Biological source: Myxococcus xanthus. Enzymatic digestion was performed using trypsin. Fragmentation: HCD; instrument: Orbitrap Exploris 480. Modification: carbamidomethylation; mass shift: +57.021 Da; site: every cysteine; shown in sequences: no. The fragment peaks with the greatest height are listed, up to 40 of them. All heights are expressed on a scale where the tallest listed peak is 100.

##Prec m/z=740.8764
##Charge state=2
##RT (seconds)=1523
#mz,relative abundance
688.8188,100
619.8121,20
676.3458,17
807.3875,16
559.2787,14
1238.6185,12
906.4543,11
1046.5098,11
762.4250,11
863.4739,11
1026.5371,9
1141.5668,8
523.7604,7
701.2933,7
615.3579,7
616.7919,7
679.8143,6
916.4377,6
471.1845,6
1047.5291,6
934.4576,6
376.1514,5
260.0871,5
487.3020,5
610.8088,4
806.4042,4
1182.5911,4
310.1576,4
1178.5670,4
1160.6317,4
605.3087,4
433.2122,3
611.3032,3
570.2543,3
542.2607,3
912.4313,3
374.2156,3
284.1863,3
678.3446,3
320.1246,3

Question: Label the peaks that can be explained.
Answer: 374.2156 (y3+ +QAR); 487.3020 (y4+ +L); 615.3579 (y5+ +Q); 762.4250 (y6+ +F); 863.4739 (y7+ +T); 1026.5371 (y8+ +Y); 1141.5668 (y9+ +D); 1238.6185 (y10+ +P); 619.8121 (y10++); 610.8088 (y10-H2O++); 611.3032 (y10-NH3++); 376.1514 (int(PDY))

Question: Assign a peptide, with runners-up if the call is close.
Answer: ELPDYTFQLQAR 0.99

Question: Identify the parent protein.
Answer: MYXO-CTERM sorting domain-containing protein (HNV28_13660, A0A7Y4IHU8), residues 38 to 49; the same sequence is also encoded elsewhere (other genes: 1).